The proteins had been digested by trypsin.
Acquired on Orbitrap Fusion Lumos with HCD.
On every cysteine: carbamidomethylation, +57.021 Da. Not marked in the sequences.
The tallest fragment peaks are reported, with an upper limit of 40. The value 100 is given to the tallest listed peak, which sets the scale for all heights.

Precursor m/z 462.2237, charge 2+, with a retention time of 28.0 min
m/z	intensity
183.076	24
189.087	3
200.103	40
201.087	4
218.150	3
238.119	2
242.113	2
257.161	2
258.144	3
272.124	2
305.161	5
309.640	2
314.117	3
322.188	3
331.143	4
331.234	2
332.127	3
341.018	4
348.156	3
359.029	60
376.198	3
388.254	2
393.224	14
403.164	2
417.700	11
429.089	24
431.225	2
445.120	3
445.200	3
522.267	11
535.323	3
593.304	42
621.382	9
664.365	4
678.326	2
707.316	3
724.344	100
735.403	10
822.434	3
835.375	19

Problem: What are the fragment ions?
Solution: 322.188 = y2, 393.224 = y3, 522.267 = y4, 593.304 = y5, 724.344 = y6, 200.103 = b2, 331.143 = b3, 305.161 = y2-NH3, 376.198 = y3-NH3, 707.316 = y6-NH3, 835.375 = y7-NH3, 417.700 = y7-H2O++, 183.076 = b2-NH3, 314.117 = b3-NH3, 201.087 = internal AE, 272.124 = internal AEA, 332.127 = internal MAE, 348.156 = internal EAF, 403.164 = internal MAEA

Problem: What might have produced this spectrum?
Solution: AQMAEAFR 0.99
Further peaks fit a co-eluting peptide: TSAEFLQK (2+, m/z 462.25): 189.087 = b2, 388.254 = y3, 535.323 = y4, 664.365 = y5, 735.403 = y6, 822.434 = y7